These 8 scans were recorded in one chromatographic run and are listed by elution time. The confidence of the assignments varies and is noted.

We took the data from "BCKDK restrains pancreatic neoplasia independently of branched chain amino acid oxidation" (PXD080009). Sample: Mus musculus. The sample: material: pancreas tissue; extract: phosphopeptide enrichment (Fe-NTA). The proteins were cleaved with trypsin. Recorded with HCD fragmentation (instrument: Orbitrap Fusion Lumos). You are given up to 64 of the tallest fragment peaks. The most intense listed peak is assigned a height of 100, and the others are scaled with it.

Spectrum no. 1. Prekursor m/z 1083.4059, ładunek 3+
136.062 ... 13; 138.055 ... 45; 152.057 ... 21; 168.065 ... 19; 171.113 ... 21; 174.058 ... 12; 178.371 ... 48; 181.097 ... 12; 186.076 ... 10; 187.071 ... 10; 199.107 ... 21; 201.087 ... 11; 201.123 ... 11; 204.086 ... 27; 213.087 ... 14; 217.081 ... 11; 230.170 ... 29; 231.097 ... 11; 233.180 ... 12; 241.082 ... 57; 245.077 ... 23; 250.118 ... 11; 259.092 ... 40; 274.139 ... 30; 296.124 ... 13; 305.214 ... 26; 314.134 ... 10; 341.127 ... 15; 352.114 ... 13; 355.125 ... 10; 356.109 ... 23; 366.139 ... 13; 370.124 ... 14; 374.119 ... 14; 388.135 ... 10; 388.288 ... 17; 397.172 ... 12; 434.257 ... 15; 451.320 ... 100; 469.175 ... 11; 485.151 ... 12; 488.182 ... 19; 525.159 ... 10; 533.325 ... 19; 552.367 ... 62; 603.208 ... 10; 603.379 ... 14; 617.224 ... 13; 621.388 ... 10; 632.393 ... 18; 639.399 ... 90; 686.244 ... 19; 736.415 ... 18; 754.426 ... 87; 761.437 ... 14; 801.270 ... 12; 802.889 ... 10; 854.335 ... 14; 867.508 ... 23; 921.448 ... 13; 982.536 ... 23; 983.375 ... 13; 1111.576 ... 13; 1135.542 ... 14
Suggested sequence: (+42.01)-MDPTC(+57.02)EES(+79.97)PAEDS(+79.97)NNEEEDLDSTK(+304.21)
Chance of being right: 45%
Close rivals: (+42.01)-MDPT(+79.97)C(+57.02)EES(+79.97)PAEDSNNEEEDLDSTK(+304.21), 35%
From protein: WD repeat-containing protein 55 (Wdr55, Q9CX97); Organism: Mus musculus
Peak assignments (best match):
m/z 451.320: y1
m/z 552.367: y2
m/z 639.399: y3
m/z 754.426: y4
m/z 867.508: y5
m/z 434.257: y5^2
m/z 982.536: y6
m/z 1111.576: y7
m/z 174.058: b1
m/z 621.388: y3-H2O
m/z 736.415: y4-H2O
m/z 469.175: b4-H2O
m/z 296.124: int(DPT-H2O)
m/z 314.134: int(DPT)
m/z 356.109: int(EED-H2O)
m/z 370.124: int(EEE-H2O)
m/z 374.119: int(EED)
m/z 388.135: int(EEE)
m/z 488.182: int(PTC(+57.02)E)
m/z 617.224: int(PTC(+57.02)EE)
m/z 305.214: tag ion

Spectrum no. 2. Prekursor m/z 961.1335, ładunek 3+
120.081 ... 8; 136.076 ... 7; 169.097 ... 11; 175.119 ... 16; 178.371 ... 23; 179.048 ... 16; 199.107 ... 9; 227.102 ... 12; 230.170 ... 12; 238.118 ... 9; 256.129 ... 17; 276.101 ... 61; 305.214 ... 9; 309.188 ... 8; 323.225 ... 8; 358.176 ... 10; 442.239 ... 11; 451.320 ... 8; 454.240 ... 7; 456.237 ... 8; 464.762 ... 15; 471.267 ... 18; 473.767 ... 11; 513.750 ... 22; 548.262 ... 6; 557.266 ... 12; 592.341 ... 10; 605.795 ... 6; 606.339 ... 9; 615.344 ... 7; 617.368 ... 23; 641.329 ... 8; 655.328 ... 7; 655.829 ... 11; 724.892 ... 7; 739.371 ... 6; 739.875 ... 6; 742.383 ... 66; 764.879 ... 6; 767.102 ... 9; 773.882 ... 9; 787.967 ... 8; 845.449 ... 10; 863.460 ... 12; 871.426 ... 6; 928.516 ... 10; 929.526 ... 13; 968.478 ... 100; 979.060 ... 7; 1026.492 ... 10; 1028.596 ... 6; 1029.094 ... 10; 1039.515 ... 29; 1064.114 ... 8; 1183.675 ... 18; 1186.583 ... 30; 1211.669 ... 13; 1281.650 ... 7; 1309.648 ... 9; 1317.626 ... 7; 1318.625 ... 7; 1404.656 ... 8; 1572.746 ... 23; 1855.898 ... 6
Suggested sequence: (+304.21)-SRS(+79.97)PVDSPVPASMFAPEPSSPGAAR
Chance of being right: 80%
Close rivals: (+304.21)-S(+79.97)RSPVDSPVPASMFAPEPSSPGAAR, 15%
From protein: GTP-binding protein 1 (Gtpbp1, O08582); Organism: Mus musculus
Peak assignments (best match):
m/z 175.119: y1
m/z 471.267: y5
m/z 742.383: y8
m/z 871.426: y9
m/z 968.478: y10
m/z 1039.515: y11
m/z 1186.583: y12
m/z 1317.626: y13
m/z 1404.656: y14
m/z 1572.746: y16
m/z 1855.898: y19
m/z 358.176: b3^2
m/z 456.237: b5^2
m/z 1026.492: b6
m/z 513.750: b6^2
m/z 557.266: b7^2
m/z 605.795: b8^2
m/z 1309.648: b9
m/z 655.328: b9^2
m/z 739.371: b11^2
m/z 1318.625: b23^2
m/z 454.240: y5-NH3
m/z 617.368: b3-H3PO4
m/z 309.188: b3-H3PO4^2
m/z 928.516: b6-H3PO4
m/z 464.762: b6-H3PO4^2
m/z 548.262: b7-H2O^2
m/z 1211.669: b9-H3PO4
m/z 606.339: b9-H3PO4^2
m/z 773.882: b12-H2O^2
m/z 1281.650: a9
m/z 169.097: int(PA)
m/z 199.107: int(PE-CO)
m/z 227.102: int(PE)
m/z 238.118: int(PAS-H2O)
m/z 256.129: int(PAS)
m/z 120.081: Imm-F
m/z 305.214: tag ion
m/z 739.875: b11^2 M+1

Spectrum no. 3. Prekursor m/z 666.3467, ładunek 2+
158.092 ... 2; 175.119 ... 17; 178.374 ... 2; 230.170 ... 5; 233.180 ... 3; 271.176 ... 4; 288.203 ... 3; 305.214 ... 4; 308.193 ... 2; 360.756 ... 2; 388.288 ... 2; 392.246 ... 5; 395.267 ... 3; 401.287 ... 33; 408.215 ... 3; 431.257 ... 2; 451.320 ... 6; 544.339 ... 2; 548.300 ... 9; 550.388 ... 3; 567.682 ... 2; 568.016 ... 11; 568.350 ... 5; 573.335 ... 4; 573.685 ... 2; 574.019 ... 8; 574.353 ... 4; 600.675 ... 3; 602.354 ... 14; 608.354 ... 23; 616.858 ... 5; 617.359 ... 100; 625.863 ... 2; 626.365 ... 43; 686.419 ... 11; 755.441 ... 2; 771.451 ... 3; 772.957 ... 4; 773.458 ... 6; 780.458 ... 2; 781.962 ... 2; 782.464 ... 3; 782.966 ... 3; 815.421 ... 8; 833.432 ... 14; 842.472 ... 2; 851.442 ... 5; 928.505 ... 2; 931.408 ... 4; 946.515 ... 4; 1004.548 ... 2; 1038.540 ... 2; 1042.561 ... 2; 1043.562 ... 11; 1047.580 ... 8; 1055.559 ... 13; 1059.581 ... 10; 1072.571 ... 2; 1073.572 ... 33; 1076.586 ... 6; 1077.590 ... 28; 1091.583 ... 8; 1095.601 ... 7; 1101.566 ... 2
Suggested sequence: (+304.21)-SS(+79.97)SLGDLLR
Chance of being right: 75%
Close rivals: (+304.21)-SSS(+79.97)LGDLLR, 20%
From protein: Pleckstrin homology domain-containing family O member 2 (Plekho2, Q8K124); Organism: Mus musculus
Peak assignments (best match):
m/z 175.119: y1
m/z 288.203: y2
m/z 401.287: y3
m/z 573.335: y5
m/z 686.419: y6
m/z 773.458: y7
m/z 392.246: b1
m/z 931.408: b6
m/z 158.092: y1-NH3
m/z 271.176: y2-NH3
m/z 755.441: y7-H2O
m/z 842.472: y8-H3PO4
m/z 548.300: b3-H3PO4
m/z 833.432: b6-H3PO4
m/z 946.515: b7-H3PO4
m/z 617.359: p-H3PO4^2
m/z 305.214: tag ion

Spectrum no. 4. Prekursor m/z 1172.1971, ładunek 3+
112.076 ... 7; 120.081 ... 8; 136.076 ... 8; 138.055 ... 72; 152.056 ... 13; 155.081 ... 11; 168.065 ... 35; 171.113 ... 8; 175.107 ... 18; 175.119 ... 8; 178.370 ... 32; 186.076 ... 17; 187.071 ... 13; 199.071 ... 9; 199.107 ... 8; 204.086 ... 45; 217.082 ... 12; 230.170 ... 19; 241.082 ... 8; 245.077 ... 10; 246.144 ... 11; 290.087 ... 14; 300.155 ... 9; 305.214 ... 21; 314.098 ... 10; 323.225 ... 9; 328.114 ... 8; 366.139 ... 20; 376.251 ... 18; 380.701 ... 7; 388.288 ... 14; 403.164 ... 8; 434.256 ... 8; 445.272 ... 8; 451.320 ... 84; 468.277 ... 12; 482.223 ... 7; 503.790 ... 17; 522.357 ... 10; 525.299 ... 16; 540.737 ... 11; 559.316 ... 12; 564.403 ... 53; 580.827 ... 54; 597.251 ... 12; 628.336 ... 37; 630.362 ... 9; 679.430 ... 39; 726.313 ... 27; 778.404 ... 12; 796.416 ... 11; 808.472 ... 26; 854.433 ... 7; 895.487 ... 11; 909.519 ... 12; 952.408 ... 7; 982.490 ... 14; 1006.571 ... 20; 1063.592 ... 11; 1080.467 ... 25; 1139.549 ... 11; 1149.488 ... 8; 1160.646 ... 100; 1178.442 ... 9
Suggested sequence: (+304.21)-AS(+79.97)NS(+79.97)PEQSSC(+57.02)LEGLDSEVPGPTEDLK(+304.21)
Chance of being right: 99%
Close rivals: none found
Chemical formula: C128[13C]14H232N32[15N]4O60P2S; Theoretical neutral mass: 3513.5757 Da; Mass error: -1.8 ppm; Intensity explained: 54%; From protein: Leucine-rich repeat flightless-interacting protein 1 (Lrrfip1, Q3UZ39); Organism: Mus musculus
Peak assignments:
m/z 451.320: y1
m/z 564.403: y2
m/z 679.430: y3
m/z 808.472: y4
m/z 909.519: y5
m/z 1006.571: y6
m/z 503.790: y6^2
m/z 1063.592: y7
m/z 1160.646: y8
m/z 580.827: y8^2
m/z 630.362: y9^2
m/z 376.251: b1
m/z 1178.442: b7
m/z 445.272: b2-H3PO4
m/z 559.316: b3-H3PO4
m/z 726.313: b4-H3PO4
m/z 952.408: b6-H3PO4
m/z 1080.467: b7-H3PO4
m/z 155.081: int(PG)
m/z 171.113: int(GL)
m/z 187.071: int(EG)
m/z 199.071: int(SE-H2O)
m/z 199.107: int(PT)
m/z 217.082: int(SE)
m/z 245.077: int(ED)
m/z 300.155: int(LEG)
m/z 403.164: int(C(+57.02)LE)
m/z 482.223: int(PGPTE)
m/z 597.251: int(PGPTED)
m/z 305.214: tag ion

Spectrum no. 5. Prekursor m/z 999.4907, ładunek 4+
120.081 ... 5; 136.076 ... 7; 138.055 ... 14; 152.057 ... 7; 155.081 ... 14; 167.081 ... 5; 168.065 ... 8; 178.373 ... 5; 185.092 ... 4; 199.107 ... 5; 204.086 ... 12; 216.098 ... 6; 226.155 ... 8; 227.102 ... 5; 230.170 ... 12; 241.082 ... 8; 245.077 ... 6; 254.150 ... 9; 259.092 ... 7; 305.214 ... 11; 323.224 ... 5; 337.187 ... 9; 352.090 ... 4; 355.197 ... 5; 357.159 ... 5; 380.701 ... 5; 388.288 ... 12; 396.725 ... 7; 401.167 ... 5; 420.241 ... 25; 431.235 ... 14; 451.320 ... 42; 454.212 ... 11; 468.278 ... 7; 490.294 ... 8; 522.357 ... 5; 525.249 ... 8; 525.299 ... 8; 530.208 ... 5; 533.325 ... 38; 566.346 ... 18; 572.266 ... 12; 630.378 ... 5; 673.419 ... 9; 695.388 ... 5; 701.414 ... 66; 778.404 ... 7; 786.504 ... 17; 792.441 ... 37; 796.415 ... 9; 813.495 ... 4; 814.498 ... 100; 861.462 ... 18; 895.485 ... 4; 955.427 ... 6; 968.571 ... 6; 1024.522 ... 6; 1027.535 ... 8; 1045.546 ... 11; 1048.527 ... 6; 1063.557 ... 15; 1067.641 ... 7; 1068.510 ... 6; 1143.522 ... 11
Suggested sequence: (+304.21)-DLPAIPGVTSPTSDEPPMQASQSQLPSS(+79.97)PEDK(+304.21)
Chance of being right: 90%
Close rivals: none found
Chemical formula: C156[13C]14H275N38[15N]4O63PS; Theoretical neutral mass: 3993.9416 Da; Mass error: -2.0 ppm; Intensity explained: 71%; From protein: Eukaryotic translation initiation factor 4E-binding protein 1 (Eif4ebp1, Q60876); Organism: Mus musculus
Peak assignments:
m/z 451.320: y1
m/z 566.346: y2
m/z 695.388: y3
m/z 792.441: y4
m/z 396.725: y4^2
m/z 1143.522: y7
m/z 572.266: y7^2
m/z 420.241: b1
m/z 533.325: b2
m/z 630.378: b3
m/z 701.414: b4
m/z 814.498: b5
m/z 968.571: b7
m/z 1067.641: b8
m/z 861.462: y5-H3PO4
m/z 431.235: y5-H3PO4^2
m/z 1045.546: y7-H3PO4
m/z 673.419: a4
m/z 786.504: a5
m/z 155.081: int(PG)
m/z 167.081: int(SP-H2O)
m/z 185.092: int(SP)
m/z 199.107: int(PT)
m/z 216.098: int(SQ)
m/z 227.102: int(EP)
m/z 245.077: int(DE)
m/z 254.150: int(PGV)
m/z 352.090: int(PSS(+79.97))
m/z 355.197: int(PGVT)
m/z 357.159: int(PMQ)
m/z 401.167: int(PTSD)
m/z 454.212: int(PPMQ)
m/z 525.249: int(PPMQA)
m/z 530.208: int(PTSDE)
m/z 305.214: tag ion

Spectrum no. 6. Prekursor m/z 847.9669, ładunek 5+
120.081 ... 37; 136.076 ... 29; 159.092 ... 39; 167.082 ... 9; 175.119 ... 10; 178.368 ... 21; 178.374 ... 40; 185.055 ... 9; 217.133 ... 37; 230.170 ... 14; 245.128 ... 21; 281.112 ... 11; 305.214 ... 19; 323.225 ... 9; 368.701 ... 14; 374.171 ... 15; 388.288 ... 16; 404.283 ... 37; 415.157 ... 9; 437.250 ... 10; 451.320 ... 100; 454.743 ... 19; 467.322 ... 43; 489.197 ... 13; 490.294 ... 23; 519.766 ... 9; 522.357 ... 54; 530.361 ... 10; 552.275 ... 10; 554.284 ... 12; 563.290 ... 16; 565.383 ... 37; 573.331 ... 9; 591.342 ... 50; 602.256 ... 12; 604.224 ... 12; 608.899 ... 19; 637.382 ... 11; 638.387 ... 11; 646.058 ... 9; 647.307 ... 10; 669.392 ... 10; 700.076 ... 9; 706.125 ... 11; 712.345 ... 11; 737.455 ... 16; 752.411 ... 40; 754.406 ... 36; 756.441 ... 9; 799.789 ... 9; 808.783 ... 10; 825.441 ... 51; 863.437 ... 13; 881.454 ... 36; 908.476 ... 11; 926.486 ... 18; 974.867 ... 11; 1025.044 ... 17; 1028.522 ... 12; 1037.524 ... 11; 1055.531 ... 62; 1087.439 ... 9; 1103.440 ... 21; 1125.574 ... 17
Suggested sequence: (+304.21)-GQTYATEWS(+79.97)DDESGNPFGGNEANGGANPFEDDAK(+304.21)
Chance of being right: 55%
Close rivals: (+304.21)-GQTYATEWSDDES(+79.97)GNPFGGNEANGGANPFEDDAK(+304.21), 30%
From protein: Protein kinase C and casein kinase substrate in neurons protein 1 (Pacsin1, Q61644); Organism: Mus musculus
Peak assignments (best match):
m/z 451.320: y1
m/z 522.357: y2
m/z 637.382: y3
m/z 752.411: y4
m/z 881.454: y5
m/z 1028.522: y6
m/z 1125.574: y7
m/z 563.290: y7^2
m/z 490.294: b2
m/z 591.342: b3
m/z 754.406: b4
m/z 825.441: b5
m/z 926.486: b6
m/z 1055.531: b7
m/z 863.437: y5-H2O
m/z 554.284: y7-H2O^2
m/z 573.331: b3-H2O
m/z 908.476: b6-H2O
m/z 1037.524: b7-H2O
m/z 217.133: int(PF-CO)
m/z 245.128: int(PF)
m/z 374.171: int(PFE)
m/z 489.197: int(PFED)
m/z 602.256: int(PFGGNE)
m/z 604.224: int(PFEDD)
m/z 120.081: Imm-F
m/z 136.076: Imm-Y
m/z 159.092: Imm-W
m/z 305.214: tag ion

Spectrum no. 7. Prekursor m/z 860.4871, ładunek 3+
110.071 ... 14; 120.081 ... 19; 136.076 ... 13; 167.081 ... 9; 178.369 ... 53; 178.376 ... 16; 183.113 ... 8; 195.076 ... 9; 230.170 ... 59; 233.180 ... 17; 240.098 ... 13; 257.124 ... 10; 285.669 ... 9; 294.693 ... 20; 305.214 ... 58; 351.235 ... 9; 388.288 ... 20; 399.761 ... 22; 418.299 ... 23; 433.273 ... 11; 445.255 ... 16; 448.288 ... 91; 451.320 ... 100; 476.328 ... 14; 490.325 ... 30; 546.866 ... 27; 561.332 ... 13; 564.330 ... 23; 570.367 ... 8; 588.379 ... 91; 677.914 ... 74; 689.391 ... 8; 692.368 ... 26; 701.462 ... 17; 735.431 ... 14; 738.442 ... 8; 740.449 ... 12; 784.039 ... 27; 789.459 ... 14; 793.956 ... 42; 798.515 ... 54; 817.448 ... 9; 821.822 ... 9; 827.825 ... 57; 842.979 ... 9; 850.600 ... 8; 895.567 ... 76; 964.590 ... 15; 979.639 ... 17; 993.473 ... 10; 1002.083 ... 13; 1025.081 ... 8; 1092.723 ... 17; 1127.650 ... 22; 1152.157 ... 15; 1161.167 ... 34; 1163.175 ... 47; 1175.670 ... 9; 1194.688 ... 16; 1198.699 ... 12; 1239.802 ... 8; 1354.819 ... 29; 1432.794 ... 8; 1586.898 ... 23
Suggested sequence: (+304.21)-LK(+304.21)ELFDYS(+79.97)PPLHK(+304.21)
Chance of being right: 99%
Close rivals: none found
Chemical formula: C100[13C]21H191N20[15N]6O32P; Theoretical neutral mass: 2578.4382 Da; Mass error: +0.5 ppm; Intensity explained: 64%; From protein: Bcl-2-associated transcription factor 1 (Bclaf1, Q8K019); Organism: Mus musculus
Peak assignments:
m/z 451.320: y1
m/z 588.379: y2
m/z 294.693: y2^2
m/z 701.462: y3
m/z 351.235: y3^2
m/z 798.515: y4
m/z 399.761: y4^2
m/z 895.567: y5
m/z 448.288: y5^2
m/z 418.299: b1
m/z 850.600: b2
m/z 979.639: b3
m/z 490.325: b3^2
m/z 1092.723: b4
m/z 546.866: b4^2
m/z 1239.802: b5
m/z 1354.819: b6
m/z 677.914: b6^2
m/z 570.367: y2-H2O
m/z 964.590: y6-H3PO4
m/z 1127.650: y7-H3PO4
m/z 564.330: y7-H3PO4^2
m/z 1586.898: b8-H3PO4
m/z 793.956: b8-H3PO4^2
m/z 827.825: p-H3PO4^3
m/z 445.255: int(PPLH)
m/z 110.071: Imm-H
m/z 120.081: Imm-F
m/z 136.076: Imm-Y
m/z 305.214: tag ion

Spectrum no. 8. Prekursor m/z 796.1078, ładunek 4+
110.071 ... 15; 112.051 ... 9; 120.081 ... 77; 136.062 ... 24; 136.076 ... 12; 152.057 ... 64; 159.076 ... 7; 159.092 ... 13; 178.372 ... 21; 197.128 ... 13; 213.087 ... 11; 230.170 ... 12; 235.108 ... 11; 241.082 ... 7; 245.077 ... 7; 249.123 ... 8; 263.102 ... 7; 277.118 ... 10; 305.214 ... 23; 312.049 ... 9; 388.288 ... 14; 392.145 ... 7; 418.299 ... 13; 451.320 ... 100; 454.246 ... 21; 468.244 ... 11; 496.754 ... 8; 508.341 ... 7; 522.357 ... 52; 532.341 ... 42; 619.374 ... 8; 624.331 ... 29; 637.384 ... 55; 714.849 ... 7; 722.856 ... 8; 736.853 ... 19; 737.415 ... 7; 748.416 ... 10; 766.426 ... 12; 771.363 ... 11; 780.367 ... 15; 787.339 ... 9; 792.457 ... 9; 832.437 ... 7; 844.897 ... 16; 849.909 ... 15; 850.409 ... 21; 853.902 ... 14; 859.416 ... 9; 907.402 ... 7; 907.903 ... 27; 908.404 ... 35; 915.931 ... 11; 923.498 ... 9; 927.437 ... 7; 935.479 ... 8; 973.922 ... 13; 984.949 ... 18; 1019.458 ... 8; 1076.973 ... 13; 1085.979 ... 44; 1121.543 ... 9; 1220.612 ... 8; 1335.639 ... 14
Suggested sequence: (+304.21)-FGDIS(+79.97)EGEVDHSFFDSDFEDAK(+304.21)
Chance of being right: 99%
Close rivals: none found
Chemical formula: C126[13C]14H200N27[15N]4O51P; Theoretical neutral mass: 3180.4098 Da; Mass error: -2.4 ppm; Intensity explained: 52%; From protein: Cilia- and flagella-associated protein 97 (Cfap97, Q6ZPR1); Organism: Mus musculus
Peak assignments:
m/z 451.320: y1
m/z 522.357: y2
m/z 637.384: y3
m/z 766.426: y4
m/z 624.331: b3
m/z 737.415: b4
m/z 619.374: y3-H2O
m/z 748.416: y4-H2O
m/z 935.479: b6-H3PO4
m/z 1121.543: b8-H3PO4
m/z 1220.612: b9-H3PO4
m/z 1335.639: b10-H3PO4
m/z 736.853: b11-H3PO4^2
m/z 780.367: b12-H3PO4^2
m/z 853.902: b13-H3PO4^2
m/z 927.437: b14-H3PO4^2
m/z 984.949: b15-H3PO4^2
m/z 1085.979: b17-H3PO4^2
m/z 235.108: int(SF)
m/z 245.077: int(ED)
m/z 249.123: int(FE-CO)
m/z 263.102: int(FD)
m/z 277.118: int(FE)
m/z 392.145: int(DFE)
m/z 110.071: Imm-H
m/z 120.081: Imm-F
m/z 305.214: tag ion